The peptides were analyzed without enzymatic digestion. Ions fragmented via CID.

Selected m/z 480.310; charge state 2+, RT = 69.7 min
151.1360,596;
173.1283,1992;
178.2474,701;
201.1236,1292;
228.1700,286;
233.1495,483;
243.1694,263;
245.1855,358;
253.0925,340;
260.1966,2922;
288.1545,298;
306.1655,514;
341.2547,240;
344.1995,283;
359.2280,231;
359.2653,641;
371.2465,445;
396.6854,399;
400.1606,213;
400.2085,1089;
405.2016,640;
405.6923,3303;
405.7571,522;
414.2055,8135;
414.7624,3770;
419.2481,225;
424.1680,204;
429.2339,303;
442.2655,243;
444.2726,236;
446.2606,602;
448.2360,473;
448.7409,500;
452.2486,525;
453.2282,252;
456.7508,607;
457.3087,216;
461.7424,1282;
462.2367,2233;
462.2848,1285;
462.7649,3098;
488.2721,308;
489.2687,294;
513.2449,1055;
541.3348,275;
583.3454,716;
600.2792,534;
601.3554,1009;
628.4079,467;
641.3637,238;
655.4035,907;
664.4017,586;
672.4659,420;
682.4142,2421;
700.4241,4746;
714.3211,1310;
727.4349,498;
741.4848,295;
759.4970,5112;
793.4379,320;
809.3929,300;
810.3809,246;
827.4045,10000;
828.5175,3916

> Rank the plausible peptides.
SLSSLLVKL (0.85) or SLLSSLVKL (0.10)
The fragments do not clearly separate these candidates.

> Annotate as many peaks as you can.
260.1966,y2
359.2653,y3
672.4659,y6
759.4970,y7
201.1236,b2
288.1545,b3
488.2721,b5
601.3554,b6
700.4241,b7
828.5175,b8
414.7624,b8++
243.1694,y2-NH3
341.2547,y3-H2O
741.4848,y7-H2O
371.2465,y7-H2O++
583.3454,b6-H2O
682.4142,b7-H2O
405.7571,b8-H2O++
173.1283,a2
Likely interfering peptide: DHFLSNLL, charge 2, m/z 479.75; its peaks: y2 245.1855, b2 253.0925, y3 359.2280, b3 400.1606, y4 446.2606, b4 513.2449, b5 600.2792, b6 714.3211, b7 827.4045